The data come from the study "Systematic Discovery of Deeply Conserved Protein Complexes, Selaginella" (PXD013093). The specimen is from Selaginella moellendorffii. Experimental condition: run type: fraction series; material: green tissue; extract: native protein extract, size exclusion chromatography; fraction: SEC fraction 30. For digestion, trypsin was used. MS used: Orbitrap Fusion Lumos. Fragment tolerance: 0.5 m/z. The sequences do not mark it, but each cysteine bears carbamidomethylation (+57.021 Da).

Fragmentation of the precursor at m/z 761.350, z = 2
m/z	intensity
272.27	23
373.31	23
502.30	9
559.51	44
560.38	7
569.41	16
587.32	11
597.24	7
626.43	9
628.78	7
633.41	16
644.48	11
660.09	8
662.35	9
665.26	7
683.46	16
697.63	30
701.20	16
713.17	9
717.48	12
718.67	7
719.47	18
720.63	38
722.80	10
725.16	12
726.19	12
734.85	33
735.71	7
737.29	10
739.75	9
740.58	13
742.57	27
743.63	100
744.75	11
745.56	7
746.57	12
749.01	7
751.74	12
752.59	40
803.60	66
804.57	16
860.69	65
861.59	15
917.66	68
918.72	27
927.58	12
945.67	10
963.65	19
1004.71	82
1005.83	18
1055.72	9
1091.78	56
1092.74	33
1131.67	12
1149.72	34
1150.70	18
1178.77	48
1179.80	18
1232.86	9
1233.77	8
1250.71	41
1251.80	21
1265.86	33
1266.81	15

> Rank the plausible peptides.
AGGASSSSGGPFGETPR
Confidence in the match: 99%

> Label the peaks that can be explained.
272.27 = y2 | 373.31 = y3 | 559.51 = y5 | 560.38 = y5+i | 633.41 = y13(2+) | 644.48 = b9-H2O | 660.09 = y14-H2O(2+) | 662.35 = b9 | 697.63 = y15(2+) | 719.47 = b10 | 726.19 = y16(2+) | 752.59 = precursor-H2O(2+) | 803.60 = y7 | 804.57 = y7+i | 860.69 = y8 | 861.59 = y8+i | 917.66 = y9 | 918.72 = y9+i | 945.67 = b12-H2O | 963.65 = b12 | 1004.71 = y10 | 1005.83 = y10+i | 1091.78 = y11 | 1092.74 = y11+i | 1131.67 = b14-H2O | 1149.72 = b14 | 1150.70 = b14+i | 1178.77 = y12 | 1179.80 = y12+i | 1250.71 = b15 | 1251.80 = b15+i | 1265.86 = y13 | 1266.81 = y13+i